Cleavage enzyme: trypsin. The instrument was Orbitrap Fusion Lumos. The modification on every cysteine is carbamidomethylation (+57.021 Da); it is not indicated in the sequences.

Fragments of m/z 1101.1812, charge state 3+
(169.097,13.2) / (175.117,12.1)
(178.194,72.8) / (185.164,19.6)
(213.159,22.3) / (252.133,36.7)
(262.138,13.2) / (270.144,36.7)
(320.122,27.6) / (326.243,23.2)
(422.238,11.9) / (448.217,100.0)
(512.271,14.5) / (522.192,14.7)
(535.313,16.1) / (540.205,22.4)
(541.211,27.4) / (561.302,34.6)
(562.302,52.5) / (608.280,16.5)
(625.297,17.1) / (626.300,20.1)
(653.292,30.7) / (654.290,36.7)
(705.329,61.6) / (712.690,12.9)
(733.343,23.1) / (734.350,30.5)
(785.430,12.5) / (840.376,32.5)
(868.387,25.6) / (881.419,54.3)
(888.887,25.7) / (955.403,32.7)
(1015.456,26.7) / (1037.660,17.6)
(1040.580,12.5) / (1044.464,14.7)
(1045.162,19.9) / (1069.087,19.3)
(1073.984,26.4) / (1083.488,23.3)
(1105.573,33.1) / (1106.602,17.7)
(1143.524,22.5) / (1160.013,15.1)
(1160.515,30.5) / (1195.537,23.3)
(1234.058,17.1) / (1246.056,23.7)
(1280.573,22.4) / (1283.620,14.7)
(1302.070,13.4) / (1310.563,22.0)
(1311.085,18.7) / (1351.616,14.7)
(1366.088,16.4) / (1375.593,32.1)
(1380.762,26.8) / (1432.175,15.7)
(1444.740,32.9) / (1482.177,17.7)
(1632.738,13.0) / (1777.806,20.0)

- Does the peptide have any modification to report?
  Modifications to report: none.

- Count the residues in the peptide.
  Peptide length = 30 residues.

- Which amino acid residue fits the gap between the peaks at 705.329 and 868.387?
  gap=163.058; residue=tyrosine (Y); residue mass=163.063

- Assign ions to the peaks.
  y1 +R 175.117
y5 608.280
y6 +P 705.329
y7 +Y 868.387
y8 +F 1015.456
y9 +Q 1143.524
y10 +H 1280.573
y11 +A 1351.616
y14^2+ +HCQ 888.887
y18^2+ 1073.984
y20^2+ +GD 1160.013
y21^2+ +A 1195.537
y22^2+ +T 1246.056
y23^2+ +E 1310.563
y26^2+ +TLE 1482.177
y23-NH3^2+ 1302.070
y24-H2O^2+ 1366.088
b5-H2O 422.238
b6-H2O 535.313
PAT-H2O internal 252.133
PAT internal 270.144
PATLE internal 512.271
y20^2+ isotope 1160.515

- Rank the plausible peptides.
  GLPATLEETAGDSGLIHCQAHQFYPSMSQR [0.99]

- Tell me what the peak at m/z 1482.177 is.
  Assignment for m/z 1482.177: y26^2+, i.e. the last 26 residues (TLEETAGDSGLIHCQAHQFYPSMSQR), charge 2+.

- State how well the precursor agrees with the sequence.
  The error is -2.2 ppm relative to the theoretical m/z of 1101.1837.

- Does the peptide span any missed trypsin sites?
  No missed sites.

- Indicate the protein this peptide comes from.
  Plexin-B3 (PLXNB3, Q9ULL4), residues 730 to 759.